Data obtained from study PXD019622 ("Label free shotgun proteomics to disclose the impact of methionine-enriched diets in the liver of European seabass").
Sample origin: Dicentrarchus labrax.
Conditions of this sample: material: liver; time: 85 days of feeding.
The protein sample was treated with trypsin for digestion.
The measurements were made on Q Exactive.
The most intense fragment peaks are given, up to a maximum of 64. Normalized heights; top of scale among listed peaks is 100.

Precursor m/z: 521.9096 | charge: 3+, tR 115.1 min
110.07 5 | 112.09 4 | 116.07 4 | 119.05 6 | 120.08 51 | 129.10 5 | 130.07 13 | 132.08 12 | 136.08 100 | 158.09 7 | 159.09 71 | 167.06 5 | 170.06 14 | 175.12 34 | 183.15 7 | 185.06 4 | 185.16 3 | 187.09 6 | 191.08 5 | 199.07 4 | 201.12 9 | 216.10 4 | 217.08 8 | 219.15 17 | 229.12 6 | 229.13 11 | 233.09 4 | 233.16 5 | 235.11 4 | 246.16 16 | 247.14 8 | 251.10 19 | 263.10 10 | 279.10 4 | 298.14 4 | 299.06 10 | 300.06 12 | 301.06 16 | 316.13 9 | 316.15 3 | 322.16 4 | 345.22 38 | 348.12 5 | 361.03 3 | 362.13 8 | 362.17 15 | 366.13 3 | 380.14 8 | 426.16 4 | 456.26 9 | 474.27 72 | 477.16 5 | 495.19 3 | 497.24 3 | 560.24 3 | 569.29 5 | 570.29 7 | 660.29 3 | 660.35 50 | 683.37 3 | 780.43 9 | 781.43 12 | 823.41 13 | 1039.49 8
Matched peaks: 175.12 y(1)+ +R; 246.16 y(2)+ +A; 345.22 y(3)+ +V; 474.27 y(4)+ +E; 660.35 y(5)+ +W; 823.41 y(6)+ +Y; 1039.49 y(8)+ +SE; 247.14 b(2)+ +VF; 362.17 b(3)+ +D; 158.09 y(1)-NH3+; 456.26 y(4)-H2O+; 322.16 y(5)-NH3++; 219.15 a(2)+; 199.07 int. SE-H2O; 201.12 int. EV-CO; 217.08 int. SE; 229.12 int. EV; 233.09 int. YS-H2O; 235.11 int. FD-CO; 251.10 int. YS; 263.10 int. FD; 279.10 int. DY; 316.13 int. WE; 348.12 int. DYS-H2O; 362.13 int. YSE-H2O; 366.13 int. DYS; 380.14 int. YSE; 426.16 int. FDY; 112.09 imm R-NH3; 120.08 imm F; 136.08 imm Y; 159.09 imm W
Interpretation: VFDYSEYWEVAR
How sure: 99%
Modifications: none
Calculated monoisotopic mass: 1562.7042 Da
Matched intensity: 75%
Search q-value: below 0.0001
Observed mass: 1562.707 Da
Order taken from the database: V1-F2, S5-E6